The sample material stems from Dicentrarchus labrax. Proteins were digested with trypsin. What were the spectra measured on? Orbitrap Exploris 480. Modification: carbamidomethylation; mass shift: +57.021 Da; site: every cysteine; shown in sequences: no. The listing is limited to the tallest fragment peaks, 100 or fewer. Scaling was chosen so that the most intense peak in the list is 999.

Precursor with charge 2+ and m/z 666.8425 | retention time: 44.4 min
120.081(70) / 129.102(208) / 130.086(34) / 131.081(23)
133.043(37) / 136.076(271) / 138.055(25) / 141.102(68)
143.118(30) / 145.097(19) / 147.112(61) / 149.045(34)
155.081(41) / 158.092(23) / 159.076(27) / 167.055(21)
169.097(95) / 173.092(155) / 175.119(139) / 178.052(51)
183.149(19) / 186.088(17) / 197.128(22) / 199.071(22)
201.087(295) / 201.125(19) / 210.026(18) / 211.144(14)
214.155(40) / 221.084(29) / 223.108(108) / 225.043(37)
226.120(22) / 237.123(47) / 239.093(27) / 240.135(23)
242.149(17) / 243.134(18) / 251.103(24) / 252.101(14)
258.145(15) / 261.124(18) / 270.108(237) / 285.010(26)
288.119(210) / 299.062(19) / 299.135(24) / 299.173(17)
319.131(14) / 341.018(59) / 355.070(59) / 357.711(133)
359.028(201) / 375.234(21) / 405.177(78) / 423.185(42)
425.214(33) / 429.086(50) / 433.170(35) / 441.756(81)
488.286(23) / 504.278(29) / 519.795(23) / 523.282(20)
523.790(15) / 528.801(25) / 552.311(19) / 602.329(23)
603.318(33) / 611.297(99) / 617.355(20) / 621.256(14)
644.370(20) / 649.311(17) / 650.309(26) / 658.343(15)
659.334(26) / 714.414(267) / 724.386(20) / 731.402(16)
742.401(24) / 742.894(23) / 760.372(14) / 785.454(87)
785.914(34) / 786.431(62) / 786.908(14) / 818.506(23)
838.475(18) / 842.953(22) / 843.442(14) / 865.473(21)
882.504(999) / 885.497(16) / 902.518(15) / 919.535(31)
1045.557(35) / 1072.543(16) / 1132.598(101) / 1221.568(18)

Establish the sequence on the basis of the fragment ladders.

The precursor appears at m/z 666.8425 with charge 2+; its neutral mass is 1331.670 Da.

y series, C-terminal residue first, counted from water plus a proton (19.018):
y1 175.119: +156.101 = R
y3 375.234: +200.115 = a gap, perhaps L/I + S, or T + V
y4 504.278: +129.044 = E
y5 617.355: +113.077 = L/I
y6 714.414: +97.059 = P
y7 785.454: +71.040 = A
y8 882.504: +97.050 = P
y10 1132.598: +250.094 = a gap, perhaps S + Y
From: last y ion; to: whole peptide (MH+); difference: 200.08 = a gap, perhaps A + E

With a proton (1.007) as the starting point, the b ladder from the N-terminus reads:
b2 201.087: +200.080 = a gap, perhaps A + E
b3 288.119: +87.032 = S

Joining the ladders at b 288.119 and y 882.504: 163.06 = Y

From these steps alone: <200.080>SYPAPLE<200.115>R. Each L may be isoleucine.

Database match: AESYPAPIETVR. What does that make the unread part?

Gap 200.080 -> AE (200.080)
Gap 200.115 -> TV (200.116)
Total: 1331.672 Da calculated, 1331.670 Da from the precursor.

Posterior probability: 0.99
What each peak is:
- 882.504: y8
- 201.087: b2
- 136.076: Imm-Y
- 714.414: y6
- 270.108: b3-H2O
- 288.119: b3
- 173.092: a2
- 175.119: y1
- 357.711: y6++
- 223.108: SY-CO internal
- 1132.598: y10
- 169.097: PA internal
- 785.454: y7
- 441.756: y8++
- 141.102: PA-CO internal
- 433.170: b4-H2O
- 504.278: y4
- 251.103: SY internal
- 158.092: y1-NH3
- 375.234: y3
- 865.473: y8-NH3
- 523.282: y9++
- 617.355: y5
- 183.149: PI-CO internal
- 201.125: TV internal
- 243.134: IE internal
- 261.124: YP internal
- 211.144: PI internal